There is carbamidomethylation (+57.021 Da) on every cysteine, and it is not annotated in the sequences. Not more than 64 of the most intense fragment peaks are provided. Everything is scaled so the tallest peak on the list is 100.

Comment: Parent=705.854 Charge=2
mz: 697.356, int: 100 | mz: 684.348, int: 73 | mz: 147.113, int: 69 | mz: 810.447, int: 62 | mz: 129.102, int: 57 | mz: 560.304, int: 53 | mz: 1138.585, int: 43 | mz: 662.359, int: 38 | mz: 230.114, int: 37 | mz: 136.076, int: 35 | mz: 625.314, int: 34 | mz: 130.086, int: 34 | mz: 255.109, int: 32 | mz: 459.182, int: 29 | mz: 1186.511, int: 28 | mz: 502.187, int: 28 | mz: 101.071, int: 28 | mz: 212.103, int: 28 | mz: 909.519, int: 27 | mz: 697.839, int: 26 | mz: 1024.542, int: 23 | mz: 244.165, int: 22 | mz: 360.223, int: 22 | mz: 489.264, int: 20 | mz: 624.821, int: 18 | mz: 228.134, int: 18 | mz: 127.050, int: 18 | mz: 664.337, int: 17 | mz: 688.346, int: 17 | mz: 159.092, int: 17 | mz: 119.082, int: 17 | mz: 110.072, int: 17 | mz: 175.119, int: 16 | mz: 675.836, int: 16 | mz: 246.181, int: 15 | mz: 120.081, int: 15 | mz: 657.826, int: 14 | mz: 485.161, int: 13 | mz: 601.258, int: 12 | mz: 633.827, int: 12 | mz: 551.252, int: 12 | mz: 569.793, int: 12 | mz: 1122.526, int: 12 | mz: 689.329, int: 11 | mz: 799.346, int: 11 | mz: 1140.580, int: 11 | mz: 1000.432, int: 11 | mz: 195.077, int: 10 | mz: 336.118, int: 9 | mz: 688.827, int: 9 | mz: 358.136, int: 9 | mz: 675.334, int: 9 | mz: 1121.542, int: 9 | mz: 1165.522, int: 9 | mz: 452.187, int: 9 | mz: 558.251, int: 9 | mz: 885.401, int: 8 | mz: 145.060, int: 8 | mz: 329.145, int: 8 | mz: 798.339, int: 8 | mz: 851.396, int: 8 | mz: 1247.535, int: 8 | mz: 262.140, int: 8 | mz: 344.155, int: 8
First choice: [+43.0058]-TQNDVLHAENVK (0.99)
Formula: C58H95N19O22
Theoretical neutral mass: 1409.6899 Da
Species: Homo sapiens
Neutral mass: 1409.693 Da
Order not shown by the fragments: none
What each peak is:
mz: 697.356, int: 100 [y6+] | mz: 684.348, int: 73 [n/a] | mz: 147.113, int: 69 [y1+] | mz: 810.447, int: 62 [y7+] | mz: 129.102, int: 57 [y1-H2O+] | mz: 560.304, int: 53 [y5+] | mz: 1138.585, int: 43 [y10+] | mz: 662.359, int: 38 [n/a] | mz: 230.114, int: 37 [n/a] | mz: 136.076, int: 35 [n/a] | mz: 625.314, int: 34 [y11-NH3++] | mz: 130.086, int: 34 [y1-NH3+] | mz: 255.109, int: 32 [b2-H2O+] | mz: 459.182, int: 29 [n/a] | mz: 1186.511, int: 28 [n/a] | mz: 502.187, int: 28 [b4+] | mz: 101.071, int: 28 [imm. Q] | mz: 212.103, int: 28 [n/a] | mz: 909.519, int: 27 [y8+] | mz: 697.839, int: 26 [n/a] | mz: 1024.542, int: 23 [y9+] | mz: 244.165, int: 22 [n/a] | mz: 360.223, int: 22 [y3+] | mz: 489.264, int: 20 [y4+] | mz: 624.821, int: 18 [y11-H2O++] | mz: 228.134, int: 18 [n/a] | mz: 127.050, int: 18 [n/a] | mz: 664.337, int: 17 [n/a] | mz: 688.346, int: 17 [n/a] | mz: 159.092, int: 17 [n/a] | mz: 119.082, int: 17 [n/a] | mz: 110.072, int: 17 [imm. H] | mz: 175.119, int: 16 [n/a] | mz: 675.836, int: 16 [n/a] | mz: 246.181, int: 15 [y2+] | mz: 120.081, int: 15 [n/a] | mz: 657.826, int: 14 [n/a] | mz: 485.161, int: 13 [b4-NH3+] | mz: 601.258, int: 12 [b5+] | mz: 633.827, int: 12 [y11++] | mz: 551.252, int: 12 [n/a] | mz: 569.793, int: 12 [y10++] | mz: 1122.526, int: 12 [n/a] | mz: 689.329, int: 11 [n/a] | mz: 799.346, int: 11 [n/a] | mz: 1140.580, int: 11 [n/a] | mz: 1000.432, int: 11 [n/a] | mz: 195.077, int: 10 [n/a] | mz: 336.118, int: 9 [n/a] | mz: 688.827, int: 9 [n/a] | mz: 358.136, int: 9 [int. QND] | mz: 675.334, int: 9 [n/a] | mz: 1121.542, int: 9 [n/a] | mz: 1165.522, int: 9 [b10+] | mz: 452.187, int: 9 [int. HAEN] | mz: 558.251, int: 9 [n/a] | mz: 885.401, int: 8 [n/a] | mz: 145.060, int: 8 [b1+] | mz: 329.145, int: 8 [int. NDV] | mz: 798.339, int: 8 [n/a] | mz: 851.396, int: 8 [b7+] | mz: 1247.535, int: 8 [n/a] | mz: 262.140, int: 8 [n/a] | mz: 344.155, int: 8 [n/a]

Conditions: Sample from Homo sapiens. Sample conditions: material: cell line; strain: SNU119. Cleaved with trypsin. These are HCD spectra.